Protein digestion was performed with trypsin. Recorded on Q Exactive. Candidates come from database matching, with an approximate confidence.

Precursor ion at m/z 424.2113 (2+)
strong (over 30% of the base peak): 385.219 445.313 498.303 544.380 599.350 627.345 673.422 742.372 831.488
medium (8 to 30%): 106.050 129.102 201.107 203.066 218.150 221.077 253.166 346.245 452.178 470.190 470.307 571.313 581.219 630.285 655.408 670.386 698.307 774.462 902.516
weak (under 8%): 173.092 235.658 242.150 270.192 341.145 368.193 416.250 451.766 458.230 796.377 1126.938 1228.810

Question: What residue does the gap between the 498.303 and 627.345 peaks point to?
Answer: Gap: 129.042 | Match: glutamate (E) | Residue mass: 129.043

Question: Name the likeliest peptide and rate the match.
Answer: LRDLEDS (confidence 0.98)

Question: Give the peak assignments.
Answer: 106.050 = y1 | 203.066 = y2-18 | 221.077 = y2 | 253.166 = b2-17 | 270.192 = b2 | 368.193 = b3-17 | 385.219 = b3 | 470.307 = a4 | 498.303 = b4 | 599.350 = a5 | 627.345 = b5 | 742.372 = b6

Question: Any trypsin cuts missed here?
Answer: No cut occurred after R2, so the count is 1.